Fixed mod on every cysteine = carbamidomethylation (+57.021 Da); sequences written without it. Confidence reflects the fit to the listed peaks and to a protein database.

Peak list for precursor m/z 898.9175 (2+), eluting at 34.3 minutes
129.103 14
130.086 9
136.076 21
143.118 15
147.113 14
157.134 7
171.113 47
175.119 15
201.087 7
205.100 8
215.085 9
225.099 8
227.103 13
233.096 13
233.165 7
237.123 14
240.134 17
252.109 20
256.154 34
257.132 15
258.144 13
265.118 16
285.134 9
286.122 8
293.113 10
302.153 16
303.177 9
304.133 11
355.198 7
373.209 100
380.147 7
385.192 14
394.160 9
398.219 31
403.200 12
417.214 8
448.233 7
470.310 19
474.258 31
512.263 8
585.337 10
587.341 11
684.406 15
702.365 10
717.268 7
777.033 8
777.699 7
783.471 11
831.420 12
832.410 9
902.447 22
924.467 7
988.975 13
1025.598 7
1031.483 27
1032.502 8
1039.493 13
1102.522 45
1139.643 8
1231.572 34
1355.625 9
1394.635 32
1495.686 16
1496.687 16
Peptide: VAMTYEAEAEDLTPEK, probability 99%
Modifications: none
Formula: C77H121N17O30S
Monoisotopic mass: 1795.8186 Da
Error: +1.0 ppm
Cleavages seen: 12 of 15
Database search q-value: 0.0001
Species: Myxococcus xanthus
Order not shown by the fragments: V1-A2, A9-E10, P14-E15
What each peak is:
mz,ion
147.113,y1 +K
373.209,y3 +PE
474.258,y4 +T
587.341,y5 +L
702.365,y6 +D
902.447,y8 +AE
1031.483,y9 +E
1102.522,y10 +A
1231.572,y11 +E
1394.635,y12 +Y
1495.686,y13 +T
171.113,b2 +VA
302.153,b3 +M
403.200,b4 +T
129.103,y1-18
130.086,y1-17
258.144,y2-18
355.198,y3-18
385.192,b4-18
143.118,a2
201.087,EA internal
205.100,MT-28 internal
215.085,MT-18 internal
227.103,PE internal
233.096,MT internal
237.123,TY-28 internal
265.118,TY internal
286.122,AMT-18 internal
293.113,YE internal
304.133,AMT internal
394.160,TYE internal
136.076,imm. Y
1496.687,y13+i

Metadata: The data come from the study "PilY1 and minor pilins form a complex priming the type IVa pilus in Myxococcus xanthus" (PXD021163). The sample was prepared from Myxococcus xanthus DK 1622. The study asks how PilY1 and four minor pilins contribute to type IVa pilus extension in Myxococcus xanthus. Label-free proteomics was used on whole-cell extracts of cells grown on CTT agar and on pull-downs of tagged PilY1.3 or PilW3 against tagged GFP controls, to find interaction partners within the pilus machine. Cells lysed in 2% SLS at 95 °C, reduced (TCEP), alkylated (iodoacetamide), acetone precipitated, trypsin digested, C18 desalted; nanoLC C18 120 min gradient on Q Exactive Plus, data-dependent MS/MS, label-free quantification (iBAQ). Recorded for this sample: strain: DK1622 derivative. Enzyme used for proteolysis: trypsin.